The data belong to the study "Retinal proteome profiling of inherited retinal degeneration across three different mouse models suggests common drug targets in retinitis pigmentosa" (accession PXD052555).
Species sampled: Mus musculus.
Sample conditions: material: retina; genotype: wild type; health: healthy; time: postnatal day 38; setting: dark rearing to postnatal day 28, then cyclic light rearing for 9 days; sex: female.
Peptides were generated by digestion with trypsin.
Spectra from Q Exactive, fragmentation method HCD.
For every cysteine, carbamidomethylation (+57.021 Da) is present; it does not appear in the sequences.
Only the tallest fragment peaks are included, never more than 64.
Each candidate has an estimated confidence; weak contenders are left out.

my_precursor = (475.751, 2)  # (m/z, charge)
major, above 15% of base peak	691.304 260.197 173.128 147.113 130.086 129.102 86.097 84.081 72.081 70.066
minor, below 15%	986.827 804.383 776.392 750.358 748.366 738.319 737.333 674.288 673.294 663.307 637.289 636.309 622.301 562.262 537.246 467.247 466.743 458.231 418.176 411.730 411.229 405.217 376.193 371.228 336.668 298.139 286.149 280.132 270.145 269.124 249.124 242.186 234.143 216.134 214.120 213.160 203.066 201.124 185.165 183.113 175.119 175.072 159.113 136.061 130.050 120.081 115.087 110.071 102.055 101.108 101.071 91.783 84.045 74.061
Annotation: {"147.113": "y1 +K", "260.197": "y2 +I", "411.229": "y6++", "286.149": "b2 +ER", "562.262": "b4 +FE", "691.304": "b5 +E", "804.383": "b6 +I", "129.102": "y1-H2O", "130.086": "y1-NH3", "242.186": "y2-H2O", "371.228": "y3-H2O", "269.124": "b2-NH3", "673.294": "b5-H2O", "102.055": "a1", "663.307": "a5", "776.392": "a6", "466.743": "prec-H2O++", "84.045": "imm E-H2O", "84.081": "imm K-NH3", "86.097": "imm L/I", "101.108": "imm K", "120.081": "imm F", "411.730": "y6++ 13C", "467.247": "prec-H2O++ 13C"}
Proposed sequence: ERFEEIK
P(correct): 98%
Other contenders: none
Mods: none
Molecular formula: C42H67N11O14
Share of listed intensity explained: 69%
Cleavages seen: 5 of 6
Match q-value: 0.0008
Precursor neutral mass: 949.487 Da
Stretches of unproven order: F3-E4